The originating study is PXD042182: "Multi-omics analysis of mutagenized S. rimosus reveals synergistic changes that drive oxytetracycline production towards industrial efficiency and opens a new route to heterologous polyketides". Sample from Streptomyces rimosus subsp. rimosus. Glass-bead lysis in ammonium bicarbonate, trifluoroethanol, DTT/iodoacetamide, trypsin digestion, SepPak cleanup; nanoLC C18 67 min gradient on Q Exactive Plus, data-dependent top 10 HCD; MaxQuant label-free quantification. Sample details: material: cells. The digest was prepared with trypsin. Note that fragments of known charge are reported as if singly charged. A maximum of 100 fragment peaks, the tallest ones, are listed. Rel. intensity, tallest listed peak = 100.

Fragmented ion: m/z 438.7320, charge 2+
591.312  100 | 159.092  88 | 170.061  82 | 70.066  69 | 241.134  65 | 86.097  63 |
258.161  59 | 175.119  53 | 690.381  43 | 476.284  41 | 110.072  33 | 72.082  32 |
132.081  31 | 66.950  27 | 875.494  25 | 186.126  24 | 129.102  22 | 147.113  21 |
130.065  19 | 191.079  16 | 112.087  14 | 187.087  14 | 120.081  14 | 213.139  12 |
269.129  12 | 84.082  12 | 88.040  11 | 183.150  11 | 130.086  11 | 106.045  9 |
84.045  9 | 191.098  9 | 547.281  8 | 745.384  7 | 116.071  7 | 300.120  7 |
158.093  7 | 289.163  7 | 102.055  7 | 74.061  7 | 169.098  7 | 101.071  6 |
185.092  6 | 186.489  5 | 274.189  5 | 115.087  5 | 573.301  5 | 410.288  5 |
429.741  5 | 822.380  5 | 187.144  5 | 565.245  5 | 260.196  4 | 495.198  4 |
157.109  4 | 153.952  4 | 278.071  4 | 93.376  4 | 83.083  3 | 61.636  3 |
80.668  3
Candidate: WVDTTVR
Conf.: 0.99
Alternatives: -
Modified residues: none; Chemical formula: C39H61N11O12; Mass error: -0.8 ppm; Bonds covered: 5 of 6; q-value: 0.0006; Protein: Maleylpyruvate isomerase family mycothiol-dependent enzyme (SRIMR7_28750, A0ABY3Z8P5); Precursor neutral mass: 875.449 Da
Annotated peaks: 591.312 y5+, 159.092 imm. W, 258.161 a2+, 175.119 y1+, 690.381 y6+, 476.284 y4+, 72.082 imm. V, 112.087 imm. R-NH3, 88.040 imm. D, 158.093 y1-NH3+, 74.061 imm. T, 274.189 y2+, 573.301 y5-H2O+, 157.109 y1-H2O+